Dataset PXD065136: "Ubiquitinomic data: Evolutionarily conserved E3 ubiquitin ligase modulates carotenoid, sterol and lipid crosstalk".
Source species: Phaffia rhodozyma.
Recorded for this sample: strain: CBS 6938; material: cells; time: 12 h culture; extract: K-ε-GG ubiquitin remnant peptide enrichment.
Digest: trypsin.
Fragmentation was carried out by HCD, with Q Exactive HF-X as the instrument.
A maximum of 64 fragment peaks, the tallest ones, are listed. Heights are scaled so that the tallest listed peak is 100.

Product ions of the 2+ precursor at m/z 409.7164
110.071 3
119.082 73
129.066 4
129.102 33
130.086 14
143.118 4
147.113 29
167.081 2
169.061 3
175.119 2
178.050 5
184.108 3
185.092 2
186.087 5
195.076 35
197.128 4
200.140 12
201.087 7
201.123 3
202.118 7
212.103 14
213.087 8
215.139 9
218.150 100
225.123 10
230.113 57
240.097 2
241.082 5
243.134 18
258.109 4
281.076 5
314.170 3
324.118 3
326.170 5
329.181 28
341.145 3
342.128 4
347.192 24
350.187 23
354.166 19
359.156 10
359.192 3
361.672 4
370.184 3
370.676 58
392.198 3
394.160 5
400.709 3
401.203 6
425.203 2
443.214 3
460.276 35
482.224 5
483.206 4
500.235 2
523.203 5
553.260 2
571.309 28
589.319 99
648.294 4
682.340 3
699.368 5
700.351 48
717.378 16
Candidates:
#1 TQELEAK 99%
Mods: none
Molecular formula: C34H59N9O14
Precursor error: +0.1 ppm
Share of listed intensity explained: 70%
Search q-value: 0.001
Protein match: 6-phosphogluconate dehydrogenase, decarboxylating (A0A0F7SL06)
Location: 112-118
Protein's organism: Phaffia rhodozyma
Measured neutral mass: 817.418 Da
Order not fixed by the main ion series: none
Interpreted peaks:
- 129.102: y1-H2O
- 130.086: y1-NH3
- 147.113: y1
- 200.140: y2-H2O
- 201.087: EA internal
- 201.123: y2-NH3
- 202.118: a2
- 212.103: b2-H2O
- 213.087: b2-NH3
- 215.139: EL-CO internal
- 218.150: y2
- 225.123: EL-H2O internal
- 230.113: b2
- 240.097: QE-H2O internal
- 243.134: EL internal
- 258.109: QE internal
- 314.170: LEA internal
- 329.181: y3-H2O
- 341.145: b3-H2O
- 342.128: b3-NH3
- 347.192: y3
- 350.187: y6-H2O++
- 359.156: b3
- 359.192: y6++
- 400.709: precursor-H2O++
- 401.203: precursor-NH3++
- 443.214: ELEA internal
- 460.276: y4
- 500.235: QELE internal
- 571.309: y5-H2O
- 589.319: y5
- 699.368: y6-H2O
- 700.351: y6-NH3
- 717.378: y6